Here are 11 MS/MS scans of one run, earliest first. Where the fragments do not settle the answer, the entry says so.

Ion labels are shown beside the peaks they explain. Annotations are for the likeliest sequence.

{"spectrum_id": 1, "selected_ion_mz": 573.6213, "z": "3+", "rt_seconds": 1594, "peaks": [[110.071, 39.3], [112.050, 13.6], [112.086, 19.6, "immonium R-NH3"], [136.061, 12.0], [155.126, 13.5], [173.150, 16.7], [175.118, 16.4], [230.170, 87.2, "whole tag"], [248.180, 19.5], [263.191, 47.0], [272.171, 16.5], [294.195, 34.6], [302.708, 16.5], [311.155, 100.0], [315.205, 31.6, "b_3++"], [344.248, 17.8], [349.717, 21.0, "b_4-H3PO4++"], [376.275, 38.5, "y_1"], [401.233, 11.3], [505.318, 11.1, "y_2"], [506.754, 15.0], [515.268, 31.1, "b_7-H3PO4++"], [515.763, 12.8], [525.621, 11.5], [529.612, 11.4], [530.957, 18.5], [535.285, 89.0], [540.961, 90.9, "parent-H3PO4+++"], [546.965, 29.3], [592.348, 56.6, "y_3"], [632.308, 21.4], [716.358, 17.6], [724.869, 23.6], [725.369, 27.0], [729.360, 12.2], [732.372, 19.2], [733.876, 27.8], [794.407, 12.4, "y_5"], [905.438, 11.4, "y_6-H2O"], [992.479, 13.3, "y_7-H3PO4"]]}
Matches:
1. [TMT6plex]-RSRS[Phospho]ESDSEK[TMT6plex] [95%]

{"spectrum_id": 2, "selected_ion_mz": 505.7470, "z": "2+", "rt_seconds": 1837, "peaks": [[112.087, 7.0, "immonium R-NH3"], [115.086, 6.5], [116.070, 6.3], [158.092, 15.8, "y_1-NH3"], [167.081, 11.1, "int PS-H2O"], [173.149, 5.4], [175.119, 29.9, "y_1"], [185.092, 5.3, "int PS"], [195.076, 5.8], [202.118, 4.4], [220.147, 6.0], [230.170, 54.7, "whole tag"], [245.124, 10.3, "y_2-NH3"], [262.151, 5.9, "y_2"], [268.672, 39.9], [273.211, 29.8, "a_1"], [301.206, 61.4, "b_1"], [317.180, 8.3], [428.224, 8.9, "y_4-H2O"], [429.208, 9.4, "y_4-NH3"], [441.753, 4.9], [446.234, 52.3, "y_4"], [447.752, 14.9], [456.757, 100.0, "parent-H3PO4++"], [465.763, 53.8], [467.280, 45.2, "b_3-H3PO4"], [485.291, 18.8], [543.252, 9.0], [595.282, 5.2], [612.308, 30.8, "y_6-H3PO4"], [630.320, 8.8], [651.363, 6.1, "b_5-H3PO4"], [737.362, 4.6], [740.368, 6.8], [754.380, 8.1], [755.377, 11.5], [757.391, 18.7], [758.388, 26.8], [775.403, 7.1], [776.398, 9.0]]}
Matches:
1. [TMT6plex]-APS[Phospho]PSSR [98%]

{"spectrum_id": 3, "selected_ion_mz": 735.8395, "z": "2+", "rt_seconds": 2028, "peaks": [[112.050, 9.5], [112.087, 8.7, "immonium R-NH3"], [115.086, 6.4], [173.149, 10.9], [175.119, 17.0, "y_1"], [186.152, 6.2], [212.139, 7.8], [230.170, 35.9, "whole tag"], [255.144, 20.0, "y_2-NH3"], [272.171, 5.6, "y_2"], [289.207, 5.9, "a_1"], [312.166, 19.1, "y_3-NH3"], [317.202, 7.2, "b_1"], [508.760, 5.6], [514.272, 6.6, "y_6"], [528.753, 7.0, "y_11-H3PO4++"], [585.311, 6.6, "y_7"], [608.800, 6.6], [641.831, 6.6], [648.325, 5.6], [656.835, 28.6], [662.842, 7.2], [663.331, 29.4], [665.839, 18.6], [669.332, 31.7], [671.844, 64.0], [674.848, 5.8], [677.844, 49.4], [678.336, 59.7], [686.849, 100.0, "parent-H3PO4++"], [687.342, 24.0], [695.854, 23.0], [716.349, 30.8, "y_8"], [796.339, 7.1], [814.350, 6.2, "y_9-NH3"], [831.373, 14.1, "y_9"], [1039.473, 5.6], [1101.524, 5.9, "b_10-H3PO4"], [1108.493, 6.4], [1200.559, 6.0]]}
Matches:
1. [TMT6plex]-SS[Phospho]RDMAGGAGPR [95%]

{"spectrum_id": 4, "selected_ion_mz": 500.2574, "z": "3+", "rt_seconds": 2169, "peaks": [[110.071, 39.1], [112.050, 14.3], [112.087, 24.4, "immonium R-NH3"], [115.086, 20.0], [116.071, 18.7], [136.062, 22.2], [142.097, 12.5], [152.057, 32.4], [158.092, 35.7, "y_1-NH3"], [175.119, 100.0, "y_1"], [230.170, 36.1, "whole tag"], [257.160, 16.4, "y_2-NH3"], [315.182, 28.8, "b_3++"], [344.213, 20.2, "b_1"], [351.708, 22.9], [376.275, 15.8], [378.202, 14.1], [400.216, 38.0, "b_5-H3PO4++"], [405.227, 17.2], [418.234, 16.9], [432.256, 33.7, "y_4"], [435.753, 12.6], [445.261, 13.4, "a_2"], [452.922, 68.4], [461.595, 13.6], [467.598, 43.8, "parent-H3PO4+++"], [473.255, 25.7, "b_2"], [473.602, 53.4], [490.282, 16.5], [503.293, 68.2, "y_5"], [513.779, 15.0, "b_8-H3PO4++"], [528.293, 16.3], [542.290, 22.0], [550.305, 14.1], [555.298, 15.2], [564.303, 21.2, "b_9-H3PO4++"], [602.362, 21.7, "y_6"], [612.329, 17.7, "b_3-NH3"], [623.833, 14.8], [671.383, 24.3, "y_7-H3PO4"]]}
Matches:
1. [TMT6plex]-NERTS[Phospho]VAGTVR [90%]
2. [TMT6plex]-NERT[Phospho]SVAGTVR [10%]
The fragments leave the site open.

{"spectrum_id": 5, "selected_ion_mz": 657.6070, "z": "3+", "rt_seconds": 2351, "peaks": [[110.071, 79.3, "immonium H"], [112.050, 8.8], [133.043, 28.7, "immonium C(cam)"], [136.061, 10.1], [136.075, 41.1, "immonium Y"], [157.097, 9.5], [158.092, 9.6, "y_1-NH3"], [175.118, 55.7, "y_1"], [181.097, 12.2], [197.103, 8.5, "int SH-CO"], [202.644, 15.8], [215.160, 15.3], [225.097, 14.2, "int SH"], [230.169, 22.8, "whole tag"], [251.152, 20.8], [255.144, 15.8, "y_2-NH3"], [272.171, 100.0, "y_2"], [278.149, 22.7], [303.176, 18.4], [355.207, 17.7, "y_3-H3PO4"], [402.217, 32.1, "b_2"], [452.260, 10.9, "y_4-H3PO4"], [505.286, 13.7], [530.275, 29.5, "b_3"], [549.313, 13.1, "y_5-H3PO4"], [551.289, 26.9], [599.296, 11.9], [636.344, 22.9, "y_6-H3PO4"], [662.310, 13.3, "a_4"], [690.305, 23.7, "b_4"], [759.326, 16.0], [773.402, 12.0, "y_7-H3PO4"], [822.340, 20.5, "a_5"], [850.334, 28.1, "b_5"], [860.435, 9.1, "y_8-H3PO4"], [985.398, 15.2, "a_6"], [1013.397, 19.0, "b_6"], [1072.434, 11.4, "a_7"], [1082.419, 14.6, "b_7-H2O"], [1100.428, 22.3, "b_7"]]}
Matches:
1. [TMT6plex]-GDQC[Carbamidomethyl]C[Carbamidomethyl]YSHSPPT[Phospho]PR [98%]

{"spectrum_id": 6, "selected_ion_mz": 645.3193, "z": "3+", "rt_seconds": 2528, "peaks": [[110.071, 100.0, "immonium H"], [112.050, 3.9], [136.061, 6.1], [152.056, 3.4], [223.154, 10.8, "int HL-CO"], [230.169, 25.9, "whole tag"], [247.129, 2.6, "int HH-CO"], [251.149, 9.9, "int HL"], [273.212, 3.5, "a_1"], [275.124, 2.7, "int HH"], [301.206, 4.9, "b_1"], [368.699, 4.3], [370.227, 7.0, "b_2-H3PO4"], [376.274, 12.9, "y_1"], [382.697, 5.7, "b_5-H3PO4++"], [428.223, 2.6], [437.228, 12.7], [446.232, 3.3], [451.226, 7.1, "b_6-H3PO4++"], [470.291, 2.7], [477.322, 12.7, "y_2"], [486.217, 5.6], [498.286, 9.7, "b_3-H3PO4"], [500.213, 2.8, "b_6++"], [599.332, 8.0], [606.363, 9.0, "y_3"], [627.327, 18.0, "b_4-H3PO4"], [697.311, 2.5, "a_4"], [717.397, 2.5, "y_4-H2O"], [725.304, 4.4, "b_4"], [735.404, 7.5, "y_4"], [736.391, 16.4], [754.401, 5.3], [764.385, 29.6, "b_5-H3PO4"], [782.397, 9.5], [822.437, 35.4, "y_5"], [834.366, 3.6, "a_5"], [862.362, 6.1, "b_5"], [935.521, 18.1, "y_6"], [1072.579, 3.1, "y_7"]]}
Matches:
1. [TMT6plex]-AS[Phospho]QEHHLSEETK[TMT6plex] [99%]

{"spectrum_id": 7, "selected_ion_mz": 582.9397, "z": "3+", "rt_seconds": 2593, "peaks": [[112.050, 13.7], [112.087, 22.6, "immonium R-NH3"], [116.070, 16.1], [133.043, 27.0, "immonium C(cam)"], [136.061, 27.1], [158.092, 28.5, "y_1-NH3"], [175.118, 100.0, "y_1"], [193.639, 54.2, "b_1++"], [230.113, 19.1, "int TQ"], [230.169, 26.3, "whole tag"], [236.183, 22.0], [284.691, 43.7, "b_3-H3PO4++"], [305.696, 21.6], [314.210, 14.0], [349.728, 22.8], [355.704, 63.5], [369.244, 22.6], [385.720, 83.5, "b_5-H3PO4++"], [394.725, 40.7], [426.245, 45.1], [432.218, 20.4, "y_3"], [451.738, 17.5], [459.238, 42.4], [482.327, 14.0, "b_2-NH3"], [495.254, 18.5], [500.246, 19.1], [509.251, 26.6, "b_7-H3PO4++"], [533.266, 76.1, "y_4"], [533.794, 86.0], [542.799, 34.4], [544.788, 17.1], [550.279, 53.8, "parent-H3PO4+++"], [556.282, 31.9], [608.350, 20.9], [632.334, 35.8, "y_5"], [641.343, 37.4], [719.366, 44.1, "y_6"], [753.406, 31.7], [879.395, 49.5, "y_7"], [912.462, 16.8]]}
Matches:
1. [TMT6plex]-RLS[Phospho]SDC[Carbamidomethyl]SVTQER [95%]
2. [TMT6plex]-RLSS[Phospho]DC[Carbamidomethyl]SVTQER [5%]
The fragments leave the site open.

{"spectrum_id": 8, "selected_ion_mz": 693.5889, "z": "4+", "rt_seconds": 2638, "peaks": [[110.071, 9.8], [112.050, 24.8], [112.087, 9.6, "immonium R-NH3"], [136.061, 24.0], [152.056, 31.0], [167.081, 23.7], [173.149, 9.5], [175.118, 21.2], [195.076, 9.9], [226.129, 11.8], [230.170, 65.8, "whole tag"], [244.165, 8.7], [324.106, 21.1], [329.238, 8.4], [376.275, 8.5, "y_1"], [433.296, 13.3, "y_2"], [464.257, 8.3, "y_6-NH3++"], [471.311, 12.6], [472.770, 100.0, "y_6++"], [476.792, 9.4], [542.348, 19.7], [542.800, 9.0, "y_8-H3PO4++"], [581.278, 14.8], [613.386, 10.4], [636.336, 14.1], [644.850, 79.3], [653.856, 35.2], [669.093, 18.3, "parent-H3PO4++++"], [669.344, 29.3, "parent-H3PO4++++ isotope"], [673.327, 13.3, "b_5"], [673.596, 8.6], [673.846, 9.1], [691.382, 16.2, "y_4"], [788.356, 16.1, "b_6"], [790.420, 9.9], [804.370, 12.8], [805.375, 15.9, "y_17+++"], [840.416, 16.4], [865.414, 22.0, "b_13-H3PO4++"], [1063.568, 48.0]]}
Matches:
1. [TMT6plex]-AGAEDDEEK[TMT6plex]GEGT[Phospho]PREEGK[TMT6plex] [90%]

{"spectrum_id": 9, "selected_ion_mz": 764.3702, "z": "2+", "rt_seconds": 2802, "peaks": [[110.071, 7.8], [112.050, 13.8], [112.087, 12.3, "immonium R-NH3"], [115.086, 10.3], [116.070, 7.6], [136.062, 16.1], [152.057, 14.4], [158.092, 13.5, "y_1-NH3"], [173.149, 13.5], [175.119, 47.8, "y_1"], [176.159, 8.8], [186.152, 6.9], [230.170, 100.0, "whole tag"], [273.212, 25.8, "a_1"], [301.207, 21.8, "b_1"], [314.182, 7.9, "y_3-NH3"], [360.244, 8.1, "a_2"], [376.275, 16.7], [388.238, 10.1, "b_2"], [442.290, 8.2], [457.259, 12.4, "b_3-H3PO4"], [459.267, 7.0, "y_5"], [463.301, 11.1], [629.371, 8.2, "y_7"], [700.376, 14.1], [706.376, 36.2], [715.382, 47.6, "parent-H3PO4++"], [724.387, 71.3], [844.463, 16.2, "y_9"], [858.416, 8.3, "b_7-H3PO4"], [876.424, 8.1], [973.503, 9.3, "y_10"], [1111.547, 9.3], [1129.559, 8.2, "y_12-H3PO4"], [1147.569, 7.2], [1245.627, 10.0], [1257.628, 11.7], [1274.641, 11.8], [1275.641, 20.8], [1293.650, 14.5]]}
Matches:
1. [TMT6plex]-ASS[Phospho]ESQGLGAGVR [98%]

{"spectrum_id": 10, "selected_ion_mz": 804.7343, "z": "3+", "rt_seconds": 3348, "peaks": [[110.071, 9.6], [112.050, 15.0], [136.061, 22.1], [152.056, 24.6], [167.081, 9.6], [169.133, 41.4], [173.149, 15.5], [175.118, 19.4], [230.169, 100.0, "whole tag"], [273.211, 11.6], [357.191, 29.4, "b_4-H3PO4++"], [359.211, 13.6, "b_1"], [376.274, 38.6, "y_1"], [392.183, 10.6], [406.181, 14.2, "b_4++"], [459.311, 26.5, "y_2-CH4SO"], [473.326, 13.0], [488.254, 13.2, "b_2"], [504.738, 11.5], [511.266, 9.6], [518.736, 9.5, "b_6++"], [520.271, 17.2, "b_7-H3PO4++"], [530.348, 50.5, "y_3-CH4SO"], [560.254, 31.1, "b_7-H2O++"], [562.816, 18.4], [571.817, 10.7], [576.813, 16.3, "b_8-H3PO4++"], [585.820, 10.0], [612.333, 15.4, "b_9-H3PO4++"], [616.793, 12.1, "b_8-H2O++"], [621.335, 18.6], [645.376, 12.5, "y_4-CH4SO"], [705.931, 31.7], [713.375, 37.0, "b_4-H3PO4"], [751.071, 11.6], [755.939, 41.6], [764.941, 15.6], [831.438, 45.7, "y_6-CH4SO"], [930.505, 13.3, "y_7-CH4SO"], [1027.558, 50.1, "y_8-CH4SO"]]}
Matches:
1. [TMT6plex]-EERS[Phospho]PQTLAPVGEDAM[Oxidation]K[TMT6plex] [99%]

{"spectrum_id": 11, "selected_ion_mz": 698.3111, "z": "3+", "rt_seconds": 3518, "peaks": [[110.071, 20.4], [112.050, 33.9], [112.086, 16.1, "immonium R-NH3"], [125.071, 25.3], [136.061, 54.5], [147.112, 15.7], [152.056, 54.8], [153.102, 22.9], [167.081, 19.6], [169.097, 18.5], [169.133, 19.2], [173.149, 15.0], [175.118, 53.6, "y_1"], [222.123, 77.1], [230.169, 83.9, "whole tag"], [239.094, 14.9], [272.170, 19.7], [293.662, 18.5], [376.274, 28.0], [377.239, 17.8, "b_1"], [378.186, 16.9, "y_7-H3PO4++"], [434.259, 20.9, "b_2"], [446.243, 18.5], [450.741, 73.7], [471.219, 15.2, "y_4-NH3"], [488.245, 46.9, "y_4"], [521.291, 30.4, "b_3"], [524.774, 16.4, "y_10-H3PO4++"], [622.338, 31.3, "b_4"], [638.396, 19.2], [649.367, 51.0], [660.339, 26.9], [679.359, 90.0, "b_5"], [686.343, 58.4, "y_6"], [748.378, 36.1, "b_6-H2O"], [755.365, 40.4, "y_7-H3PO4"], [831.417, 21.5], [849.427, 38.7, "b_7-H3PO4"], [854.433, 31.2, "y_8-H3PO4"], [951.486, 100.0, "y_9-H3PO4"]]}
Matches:
1. [TMT6plex]-FGSTGST[Phospho]PPVS[Phospho]PTPSER [65%]
2. [TMT6plex]-FGSTGS[Phospho]TPPVS[Phospho]PTPSER [35%]
The fragments leave the site open.

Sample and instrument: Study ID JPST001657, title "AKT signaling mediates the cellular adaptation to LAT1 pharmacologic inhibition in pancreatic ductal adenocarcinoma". The sample derives from Homo sapiens. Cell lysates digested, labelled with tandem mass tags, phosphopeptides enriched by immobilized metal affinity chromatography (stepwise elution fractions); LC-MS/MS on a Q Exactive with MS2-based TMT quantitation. Cleavage enzyme: trypsin. Analysis was carried out on Q Exactive.